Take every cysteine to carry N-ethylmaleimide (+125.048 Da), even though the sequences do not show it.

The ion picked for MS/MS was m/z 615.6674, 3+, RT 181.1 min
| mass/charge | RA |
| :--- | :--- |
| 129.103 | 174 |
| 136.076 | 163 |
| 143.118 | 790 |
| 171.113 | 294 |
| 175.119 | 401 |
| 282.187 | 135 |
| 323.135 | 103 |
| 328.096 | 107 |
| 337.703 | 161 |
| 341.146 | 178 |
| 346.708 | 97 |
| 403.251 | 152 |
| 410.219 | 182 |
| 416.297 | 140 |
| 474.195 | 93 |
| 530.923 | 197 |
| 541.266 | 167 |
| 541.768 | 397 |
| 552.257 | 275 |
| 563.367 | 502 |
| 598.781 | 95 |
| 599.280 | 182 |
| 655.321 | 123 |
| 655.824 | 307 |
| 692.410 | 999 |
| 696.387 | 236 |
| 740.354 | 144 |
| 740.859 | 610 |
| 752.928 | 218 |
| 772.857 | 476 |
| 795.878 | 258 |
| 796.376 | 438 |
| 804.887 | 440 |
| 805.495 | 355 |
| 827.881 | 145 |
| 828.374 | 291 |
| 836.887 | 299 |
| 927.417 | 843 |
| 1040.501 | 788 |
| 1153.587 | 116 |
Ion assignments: 175.119 [y1] | 416.297 [y3] | 563.367 [y4] | 282.187 [y4(2+)] | 692.410 [y5] | 346.708 [y5(2+)] | 805.495 [y6] | 403.251 [y6(2+)] | 696.387 [y11(2+)] | 752.928 [y12(2+)] | 341.146 [b4] | 927.417 [b9] | 1040.501 [b10] | 1153.587 [b11] | 337.703 [y5-18(2+)] | 323.135 [b4-18] | 474.195 [int(DRSD)]
Match: [Gln->pyro-Glu]-QAGTLDRSDIIEFLKR
Certainty: very high
Lower-ranked matches: none in contention
Elemental formula: C81H133N23O26
Theoretical neutral mass: 1843.9792 Da
Precursor mass error: +0.6 ppm
Share of listed intensity explained: 46%
Organism: Drosophila melanogaster
Neutral mass: 1843.980 Da

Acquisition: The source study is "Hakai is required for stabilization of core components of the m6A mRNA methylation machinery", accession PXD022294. Origin (species): Drosophila melanogaster. Sample details: strain: S2R+; material: cells; genotype: control knockdown (lacZ dsRNA). Protease for the digest: trypsin. Tandem mass spectra were obtained on Q Exactive Plus by means of HCD fragmentation.